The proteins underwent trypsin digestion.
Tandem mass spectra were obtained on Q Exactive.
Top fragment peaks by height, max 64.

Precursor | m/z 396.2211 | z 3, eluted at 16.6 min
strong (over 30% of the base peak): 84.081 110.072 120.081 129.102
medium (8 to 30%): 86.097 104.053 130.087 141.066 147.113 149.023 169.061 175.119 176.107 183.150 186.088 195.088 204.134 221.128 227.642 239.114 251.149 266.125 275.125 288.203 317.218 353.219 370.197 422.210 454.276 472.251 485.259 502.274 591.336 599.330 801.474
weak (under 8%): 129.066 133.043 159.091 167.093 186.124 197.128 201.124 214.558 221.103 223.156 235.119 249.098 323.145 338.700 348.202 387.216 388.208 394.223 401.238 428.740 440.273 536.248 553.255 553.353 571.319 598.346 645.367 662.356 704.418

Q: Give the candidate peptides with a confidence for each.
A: FTHPLHHLGK
Posterior probability: 99%

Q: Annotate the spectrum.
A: Imm-K-NH3 (84.081); Imm-L/I (86.097); Imm-H (110.072); Imm-F (120.081); y1-H2O (129.102); y1-NH3 (130.087); y1 (147.113); y2-H2O (186.124); y2 (204.134); a2 (221.128); y4++ (227.642); y3 (317.218); HPL internal (348.202); LHH internal (388.208); y7++ (401.238); y4 (454.276); HPLH internal (485.259); y5 (591.336); PLHHL internal (598.346); y6 (704.418); y7 (801.474)

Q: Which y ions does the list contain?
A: y1, y2, y3, y4, y5, y6 and y7.